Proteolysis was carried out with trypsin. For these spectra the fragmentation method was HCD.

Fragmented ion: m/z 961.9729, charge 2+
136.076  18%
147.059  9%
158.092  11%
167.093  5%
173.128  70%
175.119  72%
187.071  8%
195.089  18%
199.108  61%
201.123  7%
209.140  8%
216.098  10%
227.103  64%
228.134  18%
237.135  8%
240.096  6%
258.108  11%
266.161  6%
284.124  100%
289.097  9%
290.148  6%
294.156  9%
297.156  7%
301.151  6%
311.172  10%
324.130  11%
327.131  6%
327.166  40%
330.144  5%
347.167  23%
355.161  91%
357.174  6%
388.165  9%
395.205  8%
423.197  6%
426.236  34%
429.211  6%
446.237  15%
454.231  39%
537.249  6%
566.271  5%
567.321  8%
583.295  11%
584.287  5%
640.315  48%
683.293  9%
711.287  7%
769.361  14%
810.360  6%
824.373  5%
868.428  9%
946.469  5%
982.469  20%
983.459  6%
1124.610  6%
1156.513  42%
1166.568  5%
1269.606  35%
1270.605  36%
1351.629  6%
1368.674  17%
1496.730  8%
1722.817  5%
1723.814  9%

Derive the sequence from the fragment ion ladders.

The precursor ion at m/z 961.9729 carries charge 2+, so its neutral mass is 1921.931 Da.

In the y series, reading runs from the C-terminus and begins at water plus a proton (19.018):
y1 175.119: +156.101 = R
y2 290.148: +115.029 = D
y3 347.167: +57.019 = G
y4 446.237: +99.070 = V
y5 583.295: +137.058 = H
y6 640.315: +57.020 = G
y7 769.361: +129.046 = E
y8 868.428: +99.067 = V
y9 982.469: +114.041 = N
y? 1156.513: +174.044 = an open gap
y? 1269.606: +113.093 = L/I
y? 1368.674: +99.068 = V
y? 1496.730: +128.056 = a gap consistent with Q, or A + G
y? 1722.817: +226.087 = a gap consistent with E + P
Delta (MH+ - last y): 200.12 = a gap consistent with L/I + S, or T + V

Together the steps give <200.12><226.087><128.056>VL<174.044>NVEGHVGDR, with each open stretch written as its mass. L stands for leucine or isoleucine, which have the same mass.

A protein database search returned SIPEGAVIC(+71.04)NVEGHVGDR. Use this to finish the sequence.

Gap 200.12 -> SI (200.116)
Gap 226.087 -> PE (226.095)
Gap 128.056 -> GA (128.059)
Gap 174.044 -> C(+71.04) (174.046)
Peptide mass: 1921.932 Da (calculated).

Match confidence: 0.90
Identified fragments:
m/z 158.092: y1-NH3
m/z 173.128: a2
m/z 175.119: y1
m/z 201.123: b2
m/z 228.134: internal GAV
m/z 240.096: internal EGA-H2O
m/z 258.108: internal EGA
m/z 284.124: internal PEG
m/z 290.148: y2
m/z 294.156: internal GHV
m/z 324.130: internal EGH
m/z 330.144: y3-NH3
m/z 347.167: y3
m/z 355.161: internal PEGA
m/z 357.174: internal EGAV
m/z 388.165: internal C(+71.04)NV
m/z 423.197: internal VEGH
m/z 429.211: y4-NH3
m/z 446.237: y4
m/z 454.231: internal PEGAV
m/z 566.271: y5-NH3
m/z 583.295: y5
m/z 640.315: y6
m/z 769.361: y7
m/z 868.428: y8
m/z 982.469: y9
m/z 1156.513: y10
m/z 1269.606: y11
m/z 1270.605: y11 isotope
m/z 1351.629: y12-NH3
m/z 1368.674: y12
m/z 1496.730: y14
m/z 1722.817: y16
m/z 1723.814: y16 isotope